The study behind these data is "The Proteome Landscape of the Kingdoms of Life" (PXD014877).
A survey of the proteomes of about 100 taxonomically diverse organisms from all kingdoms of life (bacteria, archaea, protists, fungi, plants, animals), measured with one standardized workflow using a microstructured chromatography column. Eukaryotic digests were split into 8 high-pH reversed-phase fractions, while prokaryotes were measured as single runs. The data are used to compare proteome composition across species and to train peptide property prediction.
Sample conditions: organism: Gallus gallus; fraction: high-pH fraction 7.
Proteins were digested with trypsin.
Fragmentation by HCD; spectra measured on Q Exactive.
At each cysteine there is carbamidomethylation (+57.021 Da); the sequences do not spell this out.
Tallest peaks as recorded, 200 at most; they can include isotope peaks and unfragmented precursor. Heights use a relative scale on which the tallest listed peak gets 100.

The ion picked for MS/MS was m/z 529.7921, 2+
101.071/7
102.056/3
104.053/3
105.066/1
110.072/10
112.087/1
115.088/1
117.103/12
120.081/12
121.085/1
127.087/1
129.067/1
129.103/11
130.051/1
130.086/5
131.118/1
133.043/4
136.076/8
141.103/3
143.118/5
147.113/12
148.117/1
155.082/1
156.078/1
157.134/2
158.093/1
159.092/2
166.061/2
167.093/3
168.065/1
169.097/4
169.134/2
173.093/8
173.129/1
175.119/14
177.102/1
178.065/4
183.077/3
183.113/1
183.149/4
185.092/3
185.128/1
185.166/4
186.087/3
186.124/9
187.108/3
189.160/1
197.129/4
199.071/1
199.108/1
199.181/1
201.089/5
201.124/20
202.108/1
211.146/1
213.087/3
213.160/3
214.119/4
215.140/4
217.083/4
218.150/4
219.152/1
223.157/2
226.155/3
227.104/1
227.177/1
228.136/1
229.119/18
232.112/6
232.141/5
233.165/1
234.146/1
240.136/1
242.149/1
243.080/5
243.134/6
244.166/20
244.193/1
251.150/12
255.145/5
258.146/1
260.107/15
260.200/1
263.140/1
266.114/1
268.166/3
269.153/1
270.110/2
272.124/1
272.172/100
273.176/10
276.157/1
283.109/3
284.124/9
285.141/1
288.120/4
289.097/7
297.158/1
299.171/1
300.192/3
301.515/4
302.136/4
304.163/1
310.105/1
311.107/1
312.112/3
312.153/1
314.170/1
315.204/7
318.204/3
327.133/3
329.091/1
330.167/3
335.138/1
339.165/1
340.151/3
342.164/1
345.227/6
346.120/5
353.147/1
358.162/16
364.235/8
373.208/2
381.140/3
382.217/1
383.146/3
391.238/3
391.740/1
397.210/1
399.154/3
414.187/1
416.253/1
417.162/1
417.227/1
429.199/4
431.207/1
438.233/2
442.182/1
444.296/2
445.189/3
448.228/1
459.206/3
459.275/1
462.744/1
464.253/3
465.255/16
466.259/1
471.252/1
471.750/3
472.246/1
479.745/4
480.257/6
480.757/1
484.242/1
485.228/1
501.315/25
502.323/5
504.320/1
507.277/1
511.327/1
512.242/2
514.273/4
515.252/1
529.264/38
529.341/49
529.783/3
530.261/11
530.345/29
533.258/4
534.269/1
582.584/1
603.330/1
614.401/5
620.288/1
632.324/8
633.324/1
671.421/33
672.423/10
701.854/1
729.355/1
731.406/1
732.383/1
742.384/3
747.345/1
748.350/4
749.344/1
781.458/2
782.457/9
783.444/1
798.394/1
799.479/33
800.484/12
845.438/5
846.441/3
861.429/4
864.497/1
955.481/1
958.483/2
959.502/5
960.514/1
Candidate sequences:
1. VCQGIGVLGR (confidence 99%)
Mods: only the fixed ones
Formula: C44H79N15O13S
Calculated mass: 1057.5702 Da
Error: -0.6 ppm
Explained intensity: 23%
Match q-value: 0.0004
Observed mass: 1057.570 Da
Order taken from the database: none
Peak labels:
ion	m/z
imm Q	101.071
imm R-17	112.087
imm C(cam)	133.043
y1-17	158.093
y1	175.119
internal GIG	228.136
a2	232.112
y2	232.141
b2	260.107
internal QGI	299.171
y3	345.227
internal CQG	346.120
y4	444.296
b4	445.189
internal CQGI	459.206
y9-17^2+	471.750
y9^2+	480.257
y9^2+ iso1	480.757
y5	501.315
y5 iso1	502.323
y6	614.401
y7	671.421
y7 iso1	672.423
y8-17	782.457
y8	799.479
y8 iso1	800.484
y9	959.502
y9 iso1	960.514